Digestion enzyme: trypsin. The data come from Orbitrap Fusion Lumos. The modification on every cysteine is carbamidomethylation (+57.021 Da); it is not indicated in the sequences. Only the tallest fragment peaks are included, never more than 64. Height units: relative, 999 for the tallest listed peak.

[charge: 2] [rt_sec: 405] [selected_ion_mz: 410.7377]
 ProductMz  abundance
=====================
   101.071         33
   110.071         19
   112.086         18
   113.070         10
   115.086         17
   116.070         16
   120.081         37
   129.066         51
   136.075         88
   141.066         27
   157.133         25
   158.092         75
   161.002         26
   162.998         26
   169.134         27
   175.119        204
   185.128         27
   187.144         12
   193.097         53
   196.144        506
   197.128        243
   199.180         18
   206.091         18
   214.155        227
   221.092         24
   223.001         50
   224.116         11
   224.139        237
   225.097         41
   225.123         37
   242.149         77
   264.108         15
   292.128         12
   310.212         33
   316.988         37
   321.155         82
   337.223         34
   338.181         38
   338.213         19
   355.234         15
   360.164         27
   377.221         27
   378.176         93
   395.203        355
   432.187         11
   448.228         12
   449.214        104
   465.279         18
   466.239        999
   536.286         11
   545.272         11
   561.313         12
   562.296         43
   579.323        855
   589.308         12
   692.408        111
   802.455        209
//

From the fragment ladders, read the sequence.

A precursor at m/z 410.7377 with charge 2+ means a neutral mass of 819.461 Da.

y ladder, read from the C-terminal end, beginning with water plus a proton (19.018):
y1 175.119: +156.101 = R
y2 338.181: +163.062 = Y
y3 395.203: +57.022 = G
y4 466.239: +71.036 = A
y5 579.323: +113.084 = L/I
y6 692.408: +113.085 = L/I
From the final y ion to the full peptide (MH+): 128.06 = Q

From the N-terminus, the b series, with one proton (1.007) as its origin:
b2 242.149: +241.142 = a gap consistent with L/I + Q
b3 355.234: +113.085 = L/I

The peptide in the match is QLIAGYR, at 819.460 Da by calculation. The ladders do not distinguish L from I.

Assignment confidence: 99%
Ions assigned:
466.239,y4
579.323,y5
395.203,y3
224.139,b2-H2O
214.155,a2
175.119,y1
692.408,y6
449.214,y4-NH3
378.176,y3-NH3
136.075,Y immonium
321.155,y2-NH3
242.149,b2
158.092,y1-NH3
193.097,int(GY-CO)
129.066,int(AG)
562.296,y5-NH3
338.181,y2
225.123,b2-NH3
337.223,b3-H2O
101.071,a1
185.128,int(IA)
157.133,int(IA-CO)
221.092,int(GY)
465.279,b5-H2O
112.086,R-NH3 immonium
355.234,b3
292.128,int(AGY)
448.228,y4-H2O